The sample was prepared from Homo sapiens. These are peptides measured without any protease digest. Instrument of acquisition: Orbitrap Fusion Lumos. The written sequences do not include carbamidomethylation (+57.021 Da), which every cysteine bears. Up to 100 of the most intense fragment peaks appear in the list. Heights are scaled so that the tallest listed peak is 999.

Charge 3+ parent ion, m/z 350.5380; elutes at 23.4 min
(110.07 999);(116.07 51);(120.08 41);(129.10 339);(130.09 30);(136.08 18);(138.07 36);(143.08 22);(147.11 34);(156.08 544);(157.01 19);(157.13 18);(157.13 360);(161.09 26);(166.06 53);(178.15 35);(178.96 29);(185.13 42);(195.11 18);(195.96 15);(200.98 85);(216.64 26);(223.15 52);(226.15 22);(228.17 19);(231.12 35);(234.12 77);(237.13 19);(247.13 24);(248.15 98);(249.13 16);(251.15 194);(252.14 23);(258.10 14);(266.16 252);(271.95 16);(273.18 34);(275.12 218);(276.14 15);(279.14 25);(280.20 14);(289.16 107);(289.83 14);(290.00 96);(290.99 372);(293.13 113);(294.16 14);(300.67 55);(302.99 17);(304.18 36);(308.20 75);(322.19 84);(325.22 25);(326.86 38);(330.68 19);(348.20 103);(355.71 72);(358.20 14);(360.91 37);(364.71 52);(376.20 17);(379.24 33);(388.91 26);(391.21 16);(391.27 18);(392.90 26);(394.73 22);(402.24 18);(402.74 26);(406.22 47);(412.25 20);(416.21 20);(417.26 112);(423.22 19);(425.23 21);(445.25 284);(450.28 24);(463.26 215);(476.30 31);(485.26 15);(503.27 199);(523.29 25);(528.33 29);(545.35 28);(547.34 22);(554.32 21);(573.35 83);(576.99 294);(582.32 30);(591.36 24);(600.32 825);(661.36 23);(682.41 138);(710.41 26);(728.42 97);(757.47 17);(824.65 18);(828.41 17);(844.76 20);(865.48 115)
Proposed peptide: ALHKPPLHH (99%)
Modified residues: none
Chemical formula: C49H76N16O10
Matched intensity: 61%
Cleavages seen: 8 of 8
Order not fixed by the main ion series: none
Peak assignments: imm(H) at 110.07, y5 at 600.32, y1 at 156.08, a2 at 157.13, internal PPLH at 445.25, internal HK at 266.16, y2-H2O at 275.12, y4 at 503.27, internal LH at 251.15, y7 at 865.48, y2 at 293.13, y7^3+ at 289.16, internal PLH at 348.20, y6 at 728.42, b3 at 322.19, internal PPL at 308.20, y5^2+ at 300.67, internal LH-CO at 223.15, y6^2+ at 364.71, y3 at 406.22, b2 at 185.13, y8^3+ at 326.86, y1-H2O at 138.07, b3-H2O at 304.18, internal LHK at 379.24, internal LHKP at 476.30, b4-H2O^2+ at 216.64, b4 at 450.28, y4^2+ at 252.14, b5 at 547.34, internal KP at 226.15, internal PP at 195.11, b7 at 757.47, y4-H2O at 485.26